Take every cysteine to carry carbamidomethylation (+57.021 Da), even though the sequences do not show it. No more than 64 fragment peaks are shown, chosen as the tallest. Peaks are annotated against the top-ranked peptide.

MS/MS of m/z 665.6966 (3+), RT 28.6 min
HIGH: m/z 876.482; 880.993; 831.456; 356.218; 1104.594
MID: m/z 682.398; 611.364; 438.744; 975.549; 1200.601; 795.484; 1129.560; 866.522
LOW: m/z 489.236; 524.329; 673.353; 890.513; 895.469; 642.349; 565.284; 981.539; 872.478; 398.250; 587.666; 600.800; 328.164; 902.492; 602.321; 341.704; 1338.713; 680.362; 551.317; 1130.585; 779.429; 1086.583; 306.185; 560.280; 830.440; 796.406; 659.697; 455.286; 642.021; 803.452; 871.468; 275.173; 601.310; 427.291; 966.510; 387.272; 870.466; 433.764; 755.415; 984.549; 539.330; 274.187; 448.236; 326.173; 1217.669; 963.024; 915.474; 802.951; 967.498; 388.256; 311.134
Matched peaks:
mz,ion
274.187,y2
387.272,y3
524.329,y4
611.364,y5
306.185,y5^2
682.398,y6
341.704,y6^2
795.484,y7
398.250,y7^2
866.522,y8
433.764,y8^2
981.539,y9
802.951,y15^2
831.456,y16^2
880.993,y17^2
587.666,y17^3
642.021,y18^3
1129.560,b11
565.284,b11^2
1200.601,b12
600.800,b12^2
872.478,y17-17^2
796.406,b16-17^2
659.697,precursor-18^3
642.349,y18^3 isotope
803.452,y15^2 isotope
Proposed peptide: AYVGGRPELADALASHLVR
Confidence: 99%
PTMs: none
Molecular formula: C88H143N27O26
Monoisotopic mass: 1994.0698 Da
Precursor error: -0.9 ppm
Bonds covered: 12 of 18
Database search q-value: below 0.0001
Neutral mass: 1994.068 Da
Further peaks fit a co-eluting peptide: LIEVPVEYIAGK, charge 2, m/z 665.88; its peaks: y3 275.173, b3 356.218, y4 388.256, b4 455.286, y5 551.317, y6 680.362, y7 779.429, y8 876.482, y9 975.549, y10 1104.594

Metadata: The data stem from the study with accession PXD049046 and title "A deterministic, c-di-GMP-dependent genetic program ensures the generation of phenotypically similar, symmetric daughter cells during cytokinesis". Derived from Myxococcus xanthus. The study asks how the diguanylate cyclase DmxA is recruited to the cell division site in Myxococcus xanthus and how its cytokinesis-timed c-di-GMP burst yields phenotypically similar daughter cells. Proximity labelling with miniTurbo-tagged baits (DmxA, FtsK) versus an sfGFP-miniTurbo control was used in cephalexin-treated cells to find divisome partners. Sample details: material: cells; treatment: biotin 100 µM and cephalexin 35 µg/ml; time: 4 h; medium: 1% CTT liquid medium; extract: streptavidin enrichment of biotinylated proteins, on-bead tryptic digest. Peptides were produced with trypsin as the protease. MS/MS on Orbitrap Exploris 480, fragmentation by HCD.